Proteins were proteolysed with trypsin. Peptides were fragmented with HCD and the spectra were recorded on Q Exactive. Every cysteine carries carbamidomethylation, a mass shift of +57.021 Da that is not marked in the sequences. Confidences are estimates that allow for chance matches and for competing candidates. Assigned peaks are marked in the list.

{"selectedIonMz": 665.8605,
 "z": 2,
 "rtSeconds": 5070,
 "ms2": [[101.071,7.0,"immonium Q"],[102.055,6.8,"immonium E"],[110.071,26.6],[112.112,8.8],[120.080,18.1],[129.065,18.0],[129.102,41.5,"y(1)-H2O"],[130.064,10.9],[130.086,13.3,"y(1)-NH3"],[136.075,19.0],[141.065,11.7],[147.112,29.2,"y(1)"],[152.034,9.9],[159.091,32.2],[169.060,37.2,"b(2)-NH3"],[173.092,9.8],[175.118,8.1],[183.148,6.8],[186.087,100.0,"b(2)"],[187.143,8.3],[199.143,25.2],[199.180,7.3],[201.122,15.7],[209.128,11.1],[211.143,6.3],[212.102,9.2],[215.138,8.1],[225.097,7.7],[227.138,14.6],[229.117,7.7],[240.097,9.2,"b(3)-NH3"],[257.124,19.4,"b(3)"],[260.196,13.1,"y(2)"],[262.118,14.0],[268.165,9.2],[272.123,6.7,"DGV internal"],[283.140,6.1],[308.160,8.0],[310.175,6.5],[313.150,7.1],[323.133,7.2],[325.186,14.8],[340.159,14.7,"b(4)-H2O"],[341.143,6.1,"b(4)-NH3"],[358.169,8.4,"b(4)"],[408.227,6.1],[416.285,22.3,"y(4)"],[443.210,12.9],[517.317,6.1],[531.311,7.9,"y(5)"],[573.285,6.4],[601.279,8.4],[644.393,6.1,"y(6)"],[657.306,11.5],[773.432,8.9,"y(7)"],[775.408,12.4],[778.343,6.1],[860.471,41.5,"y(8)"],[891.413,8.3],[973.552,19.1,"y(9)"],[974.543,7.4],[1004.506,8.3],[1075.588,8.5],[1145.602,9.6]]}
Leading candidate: GQATISEIDGVIK
Confidence: almost certain, 99%
Elemental formula: C57H99N15O21
Calculated mass: 1329.7140 Da
Precursor error: -5.7 ppm
Cleavages seen: 10 of 12
Observed mass: 1329.706 Da